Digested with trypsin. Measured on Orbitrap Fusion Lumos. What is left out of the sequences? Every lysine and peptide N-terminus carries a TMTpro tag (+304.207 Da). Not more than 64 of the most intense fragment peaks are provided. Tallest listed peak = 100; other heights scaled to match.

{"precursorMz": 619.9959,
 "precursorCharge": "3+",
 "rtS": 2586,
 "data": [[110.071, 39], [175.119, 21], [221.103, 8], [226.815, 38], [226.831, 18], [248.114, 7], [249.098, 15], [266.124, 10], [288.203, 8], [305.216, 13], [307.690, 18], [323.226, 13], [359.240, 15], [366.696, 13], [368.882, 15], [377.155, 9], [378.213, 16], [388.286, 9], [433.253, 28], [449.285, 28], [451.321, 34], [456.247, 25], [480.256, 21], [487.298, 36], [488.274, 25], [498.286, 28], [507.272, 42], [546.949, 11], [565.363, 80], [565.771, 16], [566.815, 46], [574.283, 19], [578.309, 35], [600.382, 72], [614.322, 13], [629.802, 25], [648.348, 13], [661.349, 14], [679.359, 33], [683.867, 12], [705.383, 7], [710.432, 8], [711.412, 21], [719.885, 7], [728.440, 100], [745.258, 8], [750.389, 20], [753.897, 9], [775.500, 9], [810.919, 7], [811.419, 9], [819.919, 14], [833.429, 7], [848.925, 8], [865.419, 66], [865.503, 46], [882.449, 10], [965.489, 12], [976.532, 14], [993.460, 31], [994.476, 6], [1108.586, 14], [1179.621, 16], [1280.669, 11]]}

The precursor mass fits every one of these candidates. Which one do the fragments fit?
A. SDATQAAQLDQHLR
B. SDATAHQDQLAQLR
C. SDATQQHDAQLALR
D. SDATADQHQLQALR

Best fit: D

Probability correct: 99%
Ions assigned: imm. H at 110.071, y1 at 175.119, int. QH at 266.124, y2 at 288.203, whole tag at 305.216, y3 at 359.240, y7^2 at 433.253, y4 at 487.298, b2 at 507.272, b8^2 at 565.771, b3 at 578.309, y5 at 600.382, p-NH3^3 at 614.322, b9^2 at 629.802, b4-H2O at 661.349, b4 at 679.359, y6-NH3 at 711.412, y6 at 728.440, b5 at 750.389, b13-H2O^2 at 833.429, b6 at 865.419, y7 at 865.503, y8-NH3 at 976.532, y9 at 1108.586, y10 at 1179.621, y11 at 1280.669